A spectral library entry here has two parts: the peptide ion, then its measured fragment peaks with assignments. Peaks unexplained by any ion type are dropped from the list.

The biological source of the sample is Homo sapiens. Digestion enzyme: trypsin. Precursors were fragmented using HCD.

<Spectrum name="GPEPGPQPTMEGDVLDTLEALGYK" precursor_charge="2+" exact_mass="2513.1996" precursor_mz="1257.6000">
<mass_to_charge>226.118 242.150 243.132 310.176 367.198 380.195 420.185 480.279 551.319 645.297 663.314 680.364 894.480 1009.517 1039.008 1116.051 1122.587 1180.575 1505.726 1522.760 1833.892 1851.916</mass_to_charge>
<I>7.0 6.6 5.8 6.1 26.4 26.6 5.0 8.5 14.8 6.0 31.3 7.2 16.1 8.0 11.7 100.0 5.8 7.8 6.1 8.0 5.6 62.1</I>
<assignment>"internal PQ" "internal ALG" "internal LE" "y2" "y3" "internal PGPQ" "b5-H2O" "y4" "y5" "b7-H2O" "b7" "y6" "y8" "y9" "y19++" "y21++" "y10" "y22++" "y14-NH3" "y14" "y17-H2O" "y17"</assignment>
</Spectrum>
Est. probability: 99%

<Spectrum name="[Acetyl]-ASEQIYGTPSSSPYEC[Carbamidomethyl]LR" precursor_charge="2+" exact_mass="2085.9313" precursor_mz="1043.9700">
<mass_to_charge>175.119 183.076 201.087 240.097 258.109 312.118 330.126 345.137 440.175 448.234 458.187 554.247 571.271 837.388 924.413 1011.451 1195.538 1296.582 1353.605 1498.648 1499.664 1516.674 1629.752</mass_to_charge>
<I>11.0 21.1 9.9 5.1 4.9 11.6 5.5 3.5 10.3 3.7 47.9 2.6 33.3 13.3 4.5 5.0 100.0 10.9 44.4 4.5 4.6 35.0 5.0</I>
<assignment>"y1" "b2-H2O" "b2" "internal EQ-H2O" "internal EQ" "b3-H2O" "b3" "internal SEQ" "b4-H2O" "y3" "b4" "b5-NH3" "b5" "y6" "y7" "y8" "y10" "y11" "y12" "y13-H2O" "y13-H2O isotope" "y13" "y14"</assignment>
</Spectrum>
Est. probability: 99%

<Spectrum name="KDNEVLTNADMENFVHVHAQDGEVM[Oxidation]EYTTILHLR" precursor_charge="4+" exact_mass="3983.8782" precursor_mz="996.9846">
<mass_to_charge>110.072 175.120 425.264 487.222 538.349 573.318 586.289 646.839 651.433 696.363 699.372 752.480 853.528 865.395 898.422 929.434 947.429 990.448 1014.998 1016.590 1064.518 1100.520 1145.644 1204.573 1292.669 1297.584 1338.623 1347.141</mass_to_charge>
<I>9.2 20.8 32.6 6.1 54.5 6.3 12.2 22.5 32.1 10.7 23.1 39.7 100.0 44.3 28.1 12.8 22.1 21.8 21.5 48.4 7.4 24.5 48.5 11.6 20.6 12.0 10.2 21.2</I>
<assignment>"H immonium" "y1" "y3" "b4" "y4" "y9++" "b5" "y10++" "y5" "y11++" "b6" "y6" "y7" "b23+++" "b24+++" "b16++" "b25+++" "b26+++" "y17++" "y8" "y18++" "b10" "y9" "b21++" "y10" "b23++" "b24-NH3++" "b24++"</assignment>
</Spectrum>
Est. probability: 99%

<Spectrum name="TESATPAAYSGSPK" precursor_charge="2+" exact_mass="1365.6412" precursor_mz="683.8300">
<mass_to_charge>102.055 129.102 130.086 136.075 141.102 147.113 159.076 169.097 173.092 185.092 203.102 217.082 226.155 231.097 240.134 242.114 244.165 300.118 318.129 371.154 389.165 439.226 472.203 475.248 638.314 709.348 780.387 860.409 877.439 978.488 1049.516 1118.537 1136.553</mass_to_charge>
<I>14.6 42.6 7.8 6.6 3.4 12.1 10.5 13.7 6.4 11.7 53.4 3.5 7.1 53.5 17.8 7.3 21.3 13.8 15.3 11.8 3.9 6.1 8.5 8.4 10.8 14.2 7.8 3.5 100.0 22.8 9.5 3.3 34.8</I>
<assignment>"E immonium" "y1-H2O" "y1-NH3" "Y immonium" "internal PA-CO" "y1" "internal SA" "internal PA" "internal AT" "internal SP" "a2" "internal ES" "y2-H2O" "b2" "internal PAA" "internal GSP" "y2" "b3-H2O" "b3" "b4-H2O" "b4" "y9++" "b5-H2O" "y5" "y6" "y7" "y8" "y9-NH3" "y9" "y10" "y11" "y12-H2O" "y12"</assignment>
</Spectrum>
Est. probability: 99%

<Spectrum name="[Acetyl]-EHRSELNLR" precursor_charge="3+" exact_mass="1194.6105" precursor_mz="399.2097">
<mass_to_charge>102.054 110.071 112.086 144.066 158.092 175.119 224.108 233.113 267.623 281.125 288.202 291.110 332.146 341.153 342.193 381.199 385.220 393.207 402.246 435.745 444.256 445.715 512.785 515.329 644.379 663.284</mass_to_charge>
<I>4.4 9.1 5.3 31.4 3.7 21.6 9.7 4.6 5.5 3.5 12.1 5.9 20.2 10.2 30.9 15.5 5.7 100.0 44.0 5.8 47.5 4.6 81.0 26.8 5.2 16.8</I>
<assignment>"E immonium" "H immonium" "R-NH3 immonium" "a1" "y1-NH3" "y1" "b3-H2O++" "b3++" "b4-H2O++" "a2" "y2" "b2-H2O" "b5-H2O++" "b5++" "y8+++" "internal HRS" "y3-NH3" "precursor-H2O+++" "y3" "y7-NH3++" "y7++" "b7-H2O++" "y8++" "y4" "y5" "b5-H2O"</assignment>
</Spectrum>
Est. probability: 99%

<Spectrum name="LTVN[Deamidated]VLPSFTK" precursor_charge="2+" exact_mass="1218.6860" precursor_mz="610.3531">
<mass_to_charge>120.082 129.103 147.113 173.129 183.113 185.093 187.109 187.145 197.129 201.124 215.105 215.140 230.151 248.162 296.198 314.172 316.151 328.190 332.162 395.231 411.226 429.236 433.210 500.310 510.295 528.307 561.306 579.317 674.390 692.400 773.452 791.470 888.488 906.497 1005.567 1106.616</mass_to_charge>
<I>12.8 4.0 3.0 15.2 2.0 2.9 5.7 33.6 20.9 10.1 10.4 28.9 1.9 6.3 11.9 8.3 8.5 5.4 4.1 8.0 6.5 8.6 8.0 2.1 5.0 4.7 8.1 100.0 3.7 35.5 2.3 23.1 2.4 58.4 44.8 10.3</I>
<assignment>"F immonium" "y1-H2O" "y1" "internal TV-CO" "internal TV-H2O" "internal PS" "internal VN[Deamidated]-CO" "a2" "b2-H2O" "internal TV" "internal VN[Deamidated]" "b2" "y2-H2O" "y2" "b3-H2O" "internal VN[Deamidated]V" "internal TVN[Deamidated]" "internal N[Deamidated]VL" "internal PSF" "y3" "b4-H2O" "b4" "internal PSFT" "a5" "b5-H2O" "b5" "y5-H2O" "y5" "y6-H2O" "y6" "y7-H2O" "y7" "y8-H2O" "y8" "y9" "y10"</assignment>
</Spectrum>
Est. probability: 99%